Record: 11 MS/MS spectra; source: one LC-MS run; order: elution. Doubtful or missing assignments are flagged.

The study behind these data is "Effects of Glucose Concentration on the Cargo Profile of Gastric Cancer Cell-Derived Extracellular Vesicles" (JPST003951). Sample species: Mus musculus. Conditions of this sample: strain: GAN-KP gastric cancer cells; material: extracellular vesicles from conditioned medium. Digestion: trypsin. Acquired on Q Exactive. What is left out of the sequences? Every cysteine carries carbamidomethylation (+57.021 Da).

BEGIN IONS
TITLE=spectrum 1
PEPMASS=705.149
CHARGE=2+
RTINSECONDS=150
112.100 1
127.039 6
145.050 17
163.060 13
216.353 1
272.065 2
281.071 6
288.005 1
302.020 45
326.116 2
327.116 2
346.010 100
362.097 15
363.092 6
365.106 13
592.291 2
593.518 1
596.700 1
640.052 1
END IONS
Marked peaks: no ion series assigned
Hits: no confident match

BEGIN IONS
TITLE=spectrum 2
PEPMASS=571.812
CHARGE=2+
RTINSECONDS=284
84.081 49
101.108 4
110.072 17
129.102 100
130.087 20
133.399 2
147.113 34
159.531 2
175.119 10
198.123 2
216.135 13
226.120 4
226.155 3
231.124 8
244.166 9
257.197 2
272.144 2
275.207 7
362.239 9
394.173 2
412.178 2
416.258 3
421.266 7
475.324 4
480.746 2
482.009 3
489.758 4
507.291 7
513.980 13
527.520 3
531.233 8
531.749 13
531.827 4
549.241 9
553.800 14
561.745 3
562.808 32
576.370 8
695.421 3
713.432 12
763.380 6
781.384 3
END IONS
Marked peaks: [(147.113, "y1"), (275.207, "y2"), (362.239, "y3"), (475.324, "y4"), (576.370, "y5"), (713.432, "y6"), (421.266, "y7++"), (507.291, "y9++"), (781.384, "b7"), (129.102, "y1-H2O"), (130.087, "y1-NH3"), (257.197, "y2-H2O"), (695.421, "y6-H2O"), (412.178, "b4-H2O"), (549.241, "b5-H2O"), (763.380, "b7-H2O"), (489.758, "b9-H2O++"), (562.808, "parent-H2O++"), (84.081, "Imm-K-NH3"), (101.108, "Imm-K"), (110.072, "Imm-H")]
Hits: {"EGDKHTLSKK": 0.99}
Mods: none | Explained intensity: 73% | Bond coverage: 8 of 9 | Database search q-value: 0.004

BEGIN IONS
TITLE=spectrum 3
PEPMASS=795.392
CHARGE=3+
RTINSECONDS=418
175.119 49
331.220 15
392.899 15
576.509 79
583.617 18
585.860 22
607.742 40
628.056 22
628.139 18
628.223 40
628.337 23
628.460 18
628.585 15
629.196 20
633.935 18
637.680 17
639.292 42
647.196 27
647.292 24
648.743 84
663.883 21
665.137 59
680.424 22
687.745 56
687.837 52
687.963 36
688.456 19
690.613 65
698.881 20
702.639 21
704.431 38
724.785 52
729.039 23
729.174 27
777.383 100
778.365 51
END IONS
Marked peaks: no ion series assigned
Hits: not identified

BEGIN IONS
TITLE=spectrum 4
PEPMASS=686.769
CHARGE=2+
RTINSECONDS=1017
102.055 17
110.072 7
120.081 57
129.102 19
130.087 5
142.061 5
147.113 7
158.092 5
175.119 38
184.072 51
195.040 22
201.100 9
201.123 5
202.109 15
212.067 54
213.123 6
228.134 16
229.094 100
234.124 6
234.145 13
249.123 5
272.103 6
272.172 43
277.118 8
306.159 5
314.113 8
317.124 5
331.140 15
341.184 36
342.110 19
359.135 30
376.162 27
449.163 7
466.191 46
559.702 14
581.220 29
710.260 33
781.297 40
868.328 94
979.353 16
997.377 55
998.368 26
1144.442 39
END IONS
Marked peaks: no ion series assigned
Hits: unidentified

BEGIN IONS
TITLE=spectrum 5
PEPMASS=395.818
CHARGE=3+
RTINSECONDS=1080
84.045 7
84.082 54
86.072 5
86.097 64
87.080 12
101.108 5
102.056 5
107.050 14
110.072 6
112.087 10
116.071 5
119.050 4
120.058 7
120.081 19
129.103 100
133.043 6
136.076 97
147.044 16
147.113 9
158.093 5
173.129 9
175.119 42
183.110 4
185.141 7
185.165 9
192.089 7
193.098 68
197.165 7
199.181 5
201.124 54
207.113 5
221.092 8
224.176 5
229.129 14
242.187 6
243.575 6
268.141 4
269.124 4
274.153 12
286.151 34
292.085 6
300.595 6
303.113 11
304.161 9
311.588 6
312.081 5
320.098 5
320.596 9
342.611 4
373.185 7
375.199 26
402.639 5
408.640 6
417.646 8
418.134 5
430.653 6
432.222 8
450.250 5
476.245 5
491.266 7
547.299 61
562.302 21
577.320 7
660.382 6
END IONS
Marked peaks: no ion series assigned
Hits: no peptide assigned

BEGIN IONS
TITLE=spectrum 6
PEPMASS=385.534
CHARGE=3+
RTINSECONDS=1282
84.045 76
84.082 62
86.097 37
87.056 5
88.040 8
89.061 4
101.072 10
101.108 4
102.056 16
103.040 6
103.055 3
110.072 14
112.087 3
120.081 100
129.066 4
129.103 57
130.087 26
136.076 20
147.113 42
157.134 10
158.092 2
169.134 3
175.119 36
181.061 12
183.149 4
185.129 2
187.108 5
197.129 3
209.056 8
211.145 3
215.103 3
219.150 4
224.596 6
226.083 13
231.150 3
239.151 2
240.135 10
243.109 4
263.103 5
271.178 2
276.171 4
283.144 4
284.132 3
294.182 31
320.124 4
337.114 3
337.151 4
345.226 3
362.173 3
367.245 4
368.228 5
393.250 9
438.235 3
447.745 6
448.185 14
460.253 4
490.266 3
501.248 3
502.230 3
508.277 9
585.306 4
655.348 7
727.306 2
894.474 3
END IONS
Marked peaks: [(147.113, "y1"), (294.182, "y2"), (393.250, "y3"), (197.129, "y3++"), (508.277, "y4"), (655.348, "y5"), (129.103, "y1-H2O"), (130.087, "y1-NH3"), (276.171, "y2-H2O"), (490.266, "y4-H2O"), (894.474, "y7-NH3"), (226.083, "b2-H2O"), (102.056, "a1"), (362.173, "internal FDV"), (84.045, "Imm-E-H2O"), (84.082, "Imm-K-NH3"), (87.056, "Imm-N"), (88.040, "Imm-D"), (101.072, "Imm-Q"), (101.108, "Imm-K"), (120.081, "Imm-F")]
Hits: {"ENQKFDVFK": 0.95}
Mods: none | Explained intensity: 64% | Bond coverage: 5 of 8 | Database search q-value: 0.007

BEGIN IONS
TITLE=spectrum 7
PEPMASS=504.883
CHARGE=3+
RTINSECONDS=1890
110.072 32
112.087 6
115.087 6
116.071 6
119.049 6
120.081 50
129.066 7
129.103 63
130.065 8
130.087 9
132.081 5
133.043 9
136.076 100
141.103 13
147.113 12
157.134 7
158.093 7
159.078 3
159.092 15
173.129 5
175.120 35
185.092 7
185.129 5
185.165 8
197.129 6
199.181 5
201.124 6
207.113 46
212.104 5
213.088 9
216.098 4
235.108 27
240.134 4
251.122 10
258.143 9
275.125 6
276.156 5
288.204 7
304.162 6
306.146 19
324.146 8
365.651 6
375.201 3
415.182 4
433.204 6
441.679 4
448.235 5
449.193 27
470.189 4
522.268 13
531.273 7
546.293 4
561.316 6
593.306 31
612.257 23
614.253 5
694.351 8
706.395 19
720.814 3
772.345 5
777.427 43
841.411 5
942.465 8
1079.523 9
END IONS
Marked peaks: no ion series assigned
Hits: no confident match

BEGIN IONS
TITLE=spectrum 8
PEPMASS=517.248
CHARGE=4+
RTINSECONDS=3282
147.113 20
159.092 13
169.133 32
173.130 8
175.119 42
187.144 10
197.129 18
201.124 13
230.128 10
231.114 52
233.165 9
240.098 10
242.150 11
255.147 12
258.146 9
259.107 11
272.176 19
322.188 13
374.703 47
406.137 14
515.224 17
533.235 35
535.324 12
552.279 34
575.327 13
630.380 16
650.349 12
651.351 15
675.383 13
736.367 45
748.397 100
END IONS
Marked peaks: no ion series assigned
Hits: no reliable match

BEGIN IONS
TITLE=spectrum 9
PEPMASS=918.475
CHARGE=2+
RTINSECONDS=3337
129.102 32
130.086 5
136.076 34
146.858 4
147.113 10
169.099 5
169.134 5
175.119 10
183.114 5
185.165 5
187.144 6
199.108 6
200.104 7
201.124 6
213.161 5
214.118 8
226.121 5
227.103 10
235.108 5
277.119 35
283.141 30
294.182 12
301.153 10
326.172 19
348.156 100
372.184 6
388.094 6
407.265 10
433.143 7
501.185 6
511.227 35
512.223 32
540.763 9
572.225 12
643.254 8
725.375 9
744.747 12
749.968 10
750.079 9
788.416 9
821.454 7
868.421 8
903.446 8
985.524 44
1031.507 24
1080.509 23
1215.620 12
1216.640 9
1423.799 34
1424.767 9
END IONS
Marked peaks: no ion series assigned
Hits: no confident match

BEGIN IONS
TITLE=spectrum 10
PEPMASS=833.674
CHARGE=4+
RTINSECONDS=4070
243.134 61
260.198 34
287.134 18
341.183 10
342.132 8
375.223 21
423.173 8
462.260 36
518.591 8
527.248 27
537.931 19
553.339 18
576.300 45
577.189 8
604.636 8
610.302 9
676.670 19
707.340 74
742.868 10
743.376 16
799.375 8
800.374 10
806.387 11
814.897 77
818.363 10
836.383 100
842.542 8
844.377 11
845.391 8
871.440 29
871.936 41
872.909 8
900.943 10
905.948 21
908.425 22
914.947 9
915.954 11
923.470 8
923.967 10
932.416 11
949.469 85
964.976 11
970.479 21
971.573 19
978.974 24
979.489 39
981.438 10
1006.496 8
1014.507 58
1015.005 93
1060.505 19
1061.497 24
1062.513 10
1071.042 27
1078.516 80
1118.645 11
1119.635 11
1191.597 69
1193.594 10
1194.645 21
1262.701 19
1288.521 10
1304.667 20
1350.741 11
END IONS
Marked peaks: no ion series assigned
Hits: unassigned

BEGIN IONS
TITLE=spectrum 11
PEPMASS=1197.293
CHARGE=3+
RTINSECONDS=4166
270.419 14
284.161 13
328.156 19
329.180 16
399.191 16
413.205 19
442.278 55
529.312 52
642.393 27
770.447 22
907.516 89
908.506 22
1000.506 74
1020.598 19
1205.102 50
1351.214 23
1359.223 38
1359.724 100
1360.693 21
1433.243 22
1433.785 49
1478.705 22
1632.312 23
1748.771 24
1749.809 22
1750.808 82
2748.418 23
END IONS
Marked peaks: no ion series assigned
Hits: unassigned